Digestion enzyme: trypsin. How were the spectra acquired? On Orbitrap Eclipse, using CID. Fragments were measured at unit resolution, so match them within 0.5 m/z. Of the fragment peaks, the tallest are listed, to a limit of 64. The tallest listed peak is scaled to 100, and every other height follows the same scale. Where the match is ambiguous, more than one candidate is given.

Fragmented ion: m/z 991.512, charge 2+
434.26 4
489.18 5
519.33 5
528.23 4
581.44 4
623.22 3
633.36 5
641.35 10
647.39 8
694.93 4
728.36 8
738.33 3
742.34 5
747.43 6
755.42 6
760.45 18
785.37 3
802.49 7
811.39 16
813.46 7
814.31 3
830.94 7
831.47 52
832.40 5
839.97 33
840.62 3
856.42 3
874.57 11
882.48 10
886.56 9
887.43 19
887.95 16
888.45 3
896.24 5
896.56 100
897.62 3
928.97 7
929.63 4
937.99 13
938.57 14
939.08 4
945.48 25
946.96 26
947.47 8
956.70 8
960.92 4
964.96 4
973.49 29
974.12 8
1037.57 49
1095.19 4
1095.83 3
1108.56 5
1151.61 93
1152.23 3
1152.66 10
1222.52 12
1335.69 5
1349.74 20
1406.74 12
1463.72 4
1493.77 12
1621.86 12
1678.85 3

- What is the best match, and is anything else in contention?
  (+304.21)-DVQLNYNPTGSGAGITA - confident, 99%

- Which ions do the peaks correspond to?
  1151.61 [b7]; 831.47 [y10]; 1037.57 [b6]; 945.48 [y11]; 1349.74 [b9]; 760.45 [b4]; 1493.77 [b11]; 1406.74 [b10]; 1222.52 [y13]; 1621.86 [b13]; 874.57 [b5]; 647.39 [b3]; 813.46 [y10-H2O]; 1108.56 [y12]; 832.40 [y10 M+1]; 742.34 [b4-H2O]; 633.36 [y8]; 519.33 [b2]; 489.18 [y6]; 1335.69 [y14]; 1463.72 [y15]; 856.42 [b5-H2O]; 814.31 [y10-H2O M+1]; 1678.85 [b14]

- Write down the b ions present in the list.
  b2, b3, b4, b5, b6, b7, b9, b10, b11, b13 and b14.

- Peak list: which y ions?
  y6, y8, y10, y11, y12, y13, y14 and y15.

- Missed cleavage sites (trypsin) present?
  No, none.